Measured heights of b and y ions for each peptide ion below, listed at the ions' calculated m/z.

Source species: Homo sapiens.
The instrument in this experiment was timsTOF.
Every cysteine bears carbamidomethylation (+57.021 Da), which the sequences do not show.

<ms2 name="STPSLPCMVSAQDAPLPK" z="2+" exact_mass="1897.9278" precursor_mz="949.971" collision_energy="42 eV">
<peakList>
<pt mz="373.172" rel="100" annotation="b(4)"/>
<pt mz="525.340" rel="43" annotation="y(5)"/>
<pt mz="583.309" rel="35" annotation="b(6)"/>
<pt mz="768.425" rel="49" annotation="y(7)"/>
<pt mz="839.462" rel="57" annotation="y(8)"/>
<pt mz="973.448" rel="38" annotation="b(9)"/>
<pt mz="1025.563" rel="26" annotation="y(10)"/>
<pt mz="1316.634" rel="29" annotation="y(12)"/>
<pt mz="1413.687" rel="34" annotation="y(13)"/>
</peakList>
</ms2>

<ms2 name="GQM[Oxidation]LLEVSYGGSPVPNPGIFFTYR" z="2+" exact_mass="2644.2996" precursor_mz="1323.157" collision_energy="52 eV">
<peakList>
<pt mz="439.230" rel="51" annotation="y(3)"/>
<pt mz="787.402" rel="86" annotation="b(7)"/>
<pt mz="874.434" rel="59" annotation="b(8)"/>
<pt mz="1151.540" rel="47" annotation="b(11)"/>
<pt mz="1238.572" rel="100" annotation="b(12)"/>
<pt mz="1407.742" rel="52" annotation="y(12)"/>
</peakList>
</ms2>

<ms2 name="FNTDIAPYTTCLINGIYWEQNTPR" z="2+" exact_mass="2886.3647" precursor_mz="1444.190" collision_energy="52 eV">
<peakList>
<pt mz="373.219" rel="100" annotation="y(3)"/>
<pt mz="591.277" rel="32" annotation="b(5)"/>
<pt mz="615.321" rel="62" annotation="y(5)"/>
<pt mz="744.363" rel="40" annotation="y(6)"/>
<pt mz="930.443" rel="35" annotation="y(7)"/>
<pt mz="1377.655" rel="31" annotation="y(11)"/>
</peakList>
</ms2>

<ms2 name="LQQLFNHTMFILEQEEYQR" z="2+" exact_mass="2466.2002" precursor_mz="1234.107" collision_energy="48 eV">
<peakList>
<pt mz="744.404" rel="56" annotation="b(6)"/>
<pt mz="852.385" rel="53" annotation="y(6)"/>
<pt mz="881.463" rel="58" annotation="b(7)"/>
<pt mz="982.510" rel="30" annotation="b(8)"/>
<pt mz="1113.551" rel="100" annotation="b(9)"/>
<pt mz="1485.704" rel="68" annotation="y(11)"/>
<pt mz="1586.752" rel="33" annotation="y(12)"/>
</peakList>
</ms2>

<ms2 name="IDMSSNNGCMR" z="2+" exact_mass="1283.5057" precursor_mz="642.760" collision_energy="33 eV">
<peakList>
<pt mz="229.118" rel="49" annotation="b(2)"/>
<pt mz="306.159" rel="29" annotation="y(2)"/>
<pt mz="360.159" rel="38" annotation="b(3)"/>
<pt mz="447.191" rel="14" annotation="b(4)"/>
<pt mz="466.190" rel="28" annotation="y(3)"/>
<pt mz="523.212" rel="27" annotation="y(4)"/>
<pt mz="637.254" rel="61" annotation="y(5)"/>
<pt mz="648.266" rel="20" annotation="b(6)"/>
<pt mz="751.297" rel="18" annotation="y(6)"/>
<pt mz="762.309" rel="9" annotation="b(7)"/>
<pt mz="838.329" rel="48" annotation="y(7)"/>
<pt mz="925.361" rel="100" annotation="y(8)"/>
<pt mz="979.361" rel="12" annotation="b(9)"/>
<pt mz="1056.402" rel="57" annotation="y(9)"/>
<pt mz="1171.429" rel="13" annotation="y(10)"/>
</peakList>
</ms2>

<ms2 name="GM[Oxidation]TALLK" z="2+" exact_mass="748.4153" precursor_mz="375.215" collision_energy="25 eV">
<peakList>
<pt mz="260.197" rel="100" annotation="y(2)"/>
<pt mz="373.281" rel="52" annotation="y(3)"/>
<pt mz="377.149" rel="96" annotation="b(4)"/>
<pt mz="490.233" rel="84" annotation="b(5)"/>
<pt mz="603.317" rel="43" annotation="b(6)"/>
<pt mz="692.401" rel="75" annotation="y(6)"/>
</peakList>
</ms2>

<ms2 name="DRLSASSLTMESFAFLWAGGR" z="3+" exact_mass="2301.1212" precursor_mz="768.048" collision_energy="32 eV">
<peakList>
<pt mz="289.162" rel="80" annotation="y(3)"/>
<pt mz="360.199" rel="49" annotation="y(4)"/>
<pt mz="543.289" rel="24" annotation="b(5)"/>
<pt mz="546.278" rel="59" annotation="y(5)"/>
<pt mz="556.288" rel="65" annotation="y(10)^2"/>
<pt mz="596.287" rel="74" annotation="b(11)^2"/>
<pt mz="639.803" rel="50" annotation="b(12)^2"/>
<pt mz="659.362" rel="53" annotation="y(6)"/>
<pt mz="713.338" rel="69" annotation="b(13)^2"/>
<pt mz="717.353" rel="68" annotation="b(7)"/>
<pt mz="748.856" rel="73" annotation="b(14)^2"/>
<pt mz="806.431" rel="91" annotation="y(7)"/>
<pt mz="822.390" rel="63" annotation="b(15)^2"/>
<pt mz="830.437" rel="53" annotation="b(8)"/>
<pt mz="877.468" rel="86" annotation="y(8)"/>
<pt mz="878.932" rel="99" annotation="b(16)^2"/>
<pt mz="931.484" rel="42" annotation="b(9)"/>
<pt mz="971.972" rel="53" annotation="b(17)^2"/>
<pt mz="1007.491" rel="100" annotation="b(18)^2"/>
<pt mz="1024.536" rel="58" annotation="y(9)"/>
<pt mz="1062.525" rel="48" annotation="b(10)"/>
<pt mz="1064.512" rel="27" annotation="b(20)^2"/>
<pt mz="1111.568" rel="25" annotation="y(10)"/>
<pt mz="1191.567" rel="42" annotation="b(11)"/>
<pt mz="1240.611" rel="38" annotation="y(11)"/>
<pt mz="1278.599" rel="23" annotation="b(12)"/>
<pt mz="1371.651" rel="27" annotation="y(12)"/>
<pt mz="1425.668" rel="21" annotation="b(13)"/>
</peakList>
</ms2>

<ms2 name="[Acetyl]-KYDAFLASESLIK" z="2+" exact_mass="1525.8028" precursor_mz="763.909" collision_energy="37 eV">
<peakList>
<pt mz="449.203" rel="58" annotation="b(3)"/>
<pt mz="460.313" rel="62" annotation="y(4)"/>
<pt mz="520.240" rel="86" annotation="b(4)"/>
<pt mz="589.356" rel="69" annotation="y(5)"/>
<pt mz="667.309" rel="48" annotation="b(5)"/>
<pt mz="676.388" rel="42" annotation="y(6)"/>
<pt mz="747.425" rel="58" annotation="y(7)"/>
<pt mz="780.393" rel="100" annotation="b(6)"/>
<pt mz="851.430" rel="84" annotation="b(7)"/>
<pt mz="860.509" rel="30" annotation="y(8)"/>
<pt mz="1007.577" rel="78" annotation="y(9)"/>
<pt mz="1067.504" rel="58" annotation="b(9)"/>
<pt mz="1078.614" rel="31" annotation="y(10)"/>
<pt mz="1154.536" rel="38" annotation="b(10)"/>
<pt mz="1193.641" rel="55" annotation="y(11)"/>
<pt mz="1267.620" rel="36" annotation="b(11)"/>
<pt mz="1356.705" rel="36" annotation="y(12)"/>
<pt mz="1380.705" rel="23" annotation="b(12)"/>
</peakList>
</ms2>